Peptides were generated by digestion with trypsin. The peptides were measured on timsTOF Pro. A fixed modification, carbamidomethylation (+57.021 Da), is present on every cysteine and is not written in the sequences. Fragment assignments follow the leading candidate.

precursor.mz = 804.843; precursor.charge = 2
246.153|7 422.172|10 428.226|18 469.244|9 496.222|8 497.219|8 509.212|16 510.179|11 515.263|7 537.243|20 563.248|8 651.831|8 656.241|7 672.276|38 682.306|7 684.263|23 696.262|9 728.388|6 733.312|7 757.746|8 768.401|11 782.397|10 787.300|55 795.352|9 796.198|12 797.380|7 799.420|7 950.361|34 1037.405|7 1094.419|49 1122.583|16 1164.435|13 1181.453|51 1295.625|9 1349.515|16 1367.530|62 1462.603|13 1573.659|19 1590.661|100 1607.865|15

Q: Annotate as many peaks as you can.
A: 509.212: y4, 672.276: y5, 787.300: y6, 950.361: y7, 1037.405: y8, 1094.419: y9, 1181.453: y10, 1367.530: y11, 684.263: y11²⁺, 428.226: b3, 515.263: b4, 1164.435: y10-NH3, 1349.515: y11-H2O, 1462.603: y12-H2O

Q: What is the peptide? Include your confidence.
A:
#1 QLWSGSYDYSSCR: 99%